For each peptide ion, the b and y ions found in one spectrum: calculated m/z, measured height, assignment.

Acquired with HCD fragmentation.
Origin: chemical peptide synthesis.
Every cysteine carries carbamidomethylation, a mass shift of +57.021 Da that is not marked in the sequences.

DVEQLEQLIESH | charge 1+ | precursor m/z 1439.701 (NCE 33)
156.077	4240 [y1]
215.103	1969 [b2]
243.109	4602 [y2]
344.145	2588 [b3]
372.151	3640 [y3]
472.204	8134 [b4]
485.235	4694 [y4]
585.288	9999 [b5]
598.320	4521 [y5]
714.330	7983 [b6]
726.378	1889 [y6]
842.389	5649 [b7]
855.421	1310 [y7]
955.473	8022 [b8]
968.505	964 [y8]
1068.557	1254 [b9]
1197.600	505 [b10]

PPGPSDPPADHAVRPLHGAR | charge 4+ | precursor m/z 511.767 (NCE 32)
175.119	565 [y1]
195.113	186 [b2]
252.134	181 [b3]
371.884	1059 [y10+++]
410.227	232 [y11+++]
440.236	61 [y4]
453.275	664 [y8++]
466.257	2140 [y13+++]
488.794	1544 [y9++]
498.608	9999 [y14+++]
534.741	117 [b11++]
551.246	5312 [b6]
557.323	1990 [y10++]
598.312	364 [y17+++]
600.304	72 [b18+++]
614.837	848 [y11++]
617.319	247 [y18+++]
648.299	699 [b7]
649.670	259 [y19+++]
650.355	1667 [y12++]
698.881	3000 [y13++]
747.408	2705 [y14++]
804.921	187 [y15++]
848.437	262 [y16++]
931.416	335 [b10]

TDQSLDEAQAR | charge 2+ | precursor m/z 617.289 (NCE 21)
175.119	685 [y1]
217.082	2661 [b2]
246.156	1780 [y2]
345.140	4836 [b3]
374.215	1953 [y3]
432.173	2549 [b4]
445.252	2593 [y4]
509.252	9936 [y9++]
545.257	2055 [b5]
566.765	1443 [y10++]
574.294	2593 [y5]
660.284	862 [b6]
689.321	9999 [y6]
789.326	907 [b7]
802.405	4350 [y7]
889.437	9042 [y8]
988.422	771 [b9]
1017.496	1716 [y9]

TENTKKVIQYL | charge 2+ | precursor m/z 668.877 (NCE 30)
132.102	2181 [y1]
231.098	8114 [b2]
295.165	9999 [y2]
345.140	1443 [b3]
423.224	2217 [y3]
446.188	1487 [b4]
457.769	795 [b8++]
521.798	3115 [b9++]
553.832	6196 [y9++]
574.283	471 [b5]
603.330	5722 [b10++]
618.353	1361 [y10++]
702.378	1446 [b6]
763.471	1875 [y6]
801.446	3186 [b7]
891.566	1897 [y7]
914.531	4963 [b8]
992.614	898 [y8]
1042.589	4917 [b9]
1106.657	2120 [y9]

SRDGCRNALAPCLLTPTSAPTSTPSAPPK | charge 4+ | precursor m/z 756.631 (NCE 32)
147.113	389 [y1]
171.113	1399 [y3++]
244.166	1049 [y2]
298.674	161 [y6++]
341.218	4936 [y3]
359.167	553 [b3]
453.540	344 [b12+++]
491.235	427 [b13+++]
491.764	3923 [y10++]
499.287	123 [y5]
515.746	359 [b9++]
527.282	313 [y11++]
528.929	236 [b14+++]
551.265	2380 [b10++]
562.612	2812 [b15+++]
596.340	2430 [y6]
599.791	84 [b11++]
628.645	131 [b17+++]
669.849	799 [y14++]
679.806	4079 [b12++]
697.388	660 [y7]
720.372	110 [y15++]
736.348	5742 [b13++]
747.369	332 [b21+++]
784.420	1765 [y8]
792.890	5571 [b14++]
843.414	9999 [b15++]
885.468	1210 [y9]
942.464	669 [b17++]
979.495	115 [y28+++]
982.520	6908 [y10]
985.980	1138 [b18++]
1021.499	2355 [b19++]
1030.485	122 [b9]
1053.557	481 [y11]
1101.522	185 [b10]
1140.589	713 [y12]
1241.637	199 [y13]
1338.690	864 [y14]
1439.738	127 [y15]

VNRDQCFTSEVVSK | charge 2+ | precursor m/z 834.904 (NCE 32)
147.113	3650 [y1]
234.145	9999 [y2]
333.213	4665 [y3]
619.267	2798 [b10++]
920.404	1764 [b7]
1237.527	7460 [b10]
1336.595	5029 [b11]
1435.663	2849 [b12]

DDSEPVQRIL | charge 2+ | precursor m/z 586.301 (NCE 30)
132.102	202 [y1]
231.061	1933 [b2]
245.186	155 [y2]
318.093	1463 [b3]
363.237	3371 [y6++]
401.287	906 [y3]
447.136	460 [b4]
464.212	446 [b8++]
520.754	62 [b9++]
529.346	1193 [y4]
628.414	571 [y5]
643.257	92 [b6]
725.467	9999 [y6]
771.316	43 [b7]
854.509	644 [y7]
927.417	369 [b8]
941.541	495 [y8]
1040.501	93 [b9]

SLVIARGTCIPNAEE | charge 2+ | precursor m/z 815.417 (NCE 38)
148.060	4453 [y1]
201.123	7856 [b2]
277.103	906 [y2]
300.192	3269 [b3]
413.276	756 [b4]
462.183	892 [y4]
559.236	5058 [y5]
640.414	1940 [b6]
672.320	983 [y6]
798.483	1407 [b8]
958.514	9999 [b9]
1071.598	7240 [b10]
1282.694	2103 [b12]
1330.642	954 [y12]
1429.710	926 [y13]

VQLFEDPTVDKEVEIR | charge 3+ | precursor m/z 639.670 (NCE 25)
175.119	141 [y1]
228.134	4585 [b2]
288.203	562 [y2]
341.218	981 [b3]
387.229	74 [y6++]
417.246	74 [y3]
444.743	90 [y7++]
488.287	102 [b4]
494.277	69 [y8++]
516.314	133 [y4]
544.801	34 [y9++]
593.327	3088 [y10++]
617.329	81 [b5]
645.357	164 [y5]
650.841	951 [y11++]
715.362	1499 [y12++]
732.356	109 [b6]
773.452	164 [y6]
788.896	4543 [y13++]
829.409	1082 [b7]
845.438	9999 [y14++]
888.479	273 [y7]
909.468	233 [y15++]
930.457	18 [b8]
987.547	78 [y8]
1088.595	44 [y9]
1185.647	380 [y10]
1300.674	95 [y11]
1429.717	76 [y12]

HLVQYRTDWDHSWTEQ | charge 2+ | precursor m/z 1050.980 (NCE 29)
147.076	1817 [y1]
251.150	6371 [b2]
276.119	464 [y2]
350.219	1626 [b3]
377.167	1306 [y3]
478.277	593 [b4]
563.246	1719 [y4]
657.815	1473 [b10++]
726.344	3235 [b11++]
769.860	9101 [b12++]
787.337	3979 [y6]
797.442	1178 [b6]
862.900	4680 [b13++]
902.364	1083 [y7]
913.424	2612 [b14++]
925.908	1857 [y14++]
977.945	9999 [b15++]
982.450	1053 [y15++]
1013.516	5512 [b8]
1088.443	2005 [y8]
1199.596	1833 [b9]
1314.623	8295 [b10]
1451.682	3420 [b11]
1460.619	790 [y11]
1538.714	2357 [b12]
1623.682	1127 [y12]
1751.741	1826 [y13]
1850.809	2192 [y14]

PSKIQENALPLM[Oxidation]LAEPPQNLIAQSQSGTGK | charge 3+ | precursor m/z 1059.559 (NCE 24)
204.134	55 [y2]
305.182	54 [y3]
313.187	47 [b3]
449.235	217 [y5]
554.330	72 [b5]
577.294	56 [y6]
664.326	367 [y7]
669.858	435 [b12++]
683.372	82 [b6]
714.876	60 [y14++]
726.400	353 [b13++]
761.919	634 [b14++]
763.402	9999 [y15++]
792.385	266 [y8]
797.415	150 [b7]
826.440	1692 [b15++]
827.923	158 [y16++]
863.422	883 [y9]
868.452	296 [b8]
874.966	386 [b16++]
919.984	52 [y18++]
976.506	483 [y10]
981.536	1852 [b9]
987.522	83 [b18++]
993.502	73 [y19++]
1044.543	84 [b19++]
1089.590	248 [y11]
1098.570	1099 [y21++]
1101.085	356 [b20++]
1155.112	77 [y22++]
1157.627	495 [b21++]
1191.673	203 [b11]
1193.146	157 [b22++]
1203.633	231 [y12]
1257.175	207 [b23++]
1331.691	52 [y13]
1338.709	74 [b12]
1428.744	401 [y14]
1451.793	51 [b13]
1522.830	186 [b14]
1525.797	2254 [y15]
1651.872	1566 [b15]
1654.839	334 [y16]
1725.877	64 [y17]

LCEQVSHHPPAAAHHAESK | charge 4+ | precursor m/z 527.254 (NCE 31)
147.113	1000 [y1]
234.145	2846 [y2]
274.122	2824 [b2]
286.145	1755 [y5++]
354.675	821 [y6++]
372.525	2173 [y11+++]
403.165	500 [b3]
418.211	870 [y12+++]
434.225	1139 [y4]
461.230	419 [y9++]
463.897	399 [y13+++]
492.908	527 [y14+++]
496.224	893 [b8++]
509.757	1189 [y10++]
512.577	629 [b14+++]
525.931	970 [y15+++]
544.751	450 [b9++]
558.283	9276 [y11++]
568.617	1286 [y16+++]
571.283	1373 [y5]
611.631	6723 [y17+++]
624.957	1426 [b17+++]
626.813	882 [y12++]
653.967	596 [b18+++]
664.314	531 [b12++]
664.975	9999 [y18+++]
699.833	1349 [b13++]
738.858	1770 [y14++]
768.362	1072 [b14++]
788.392	1498 [y15++]
854.383	548 [b7]
991.441	752 [b8]
1115.559	903 [y11]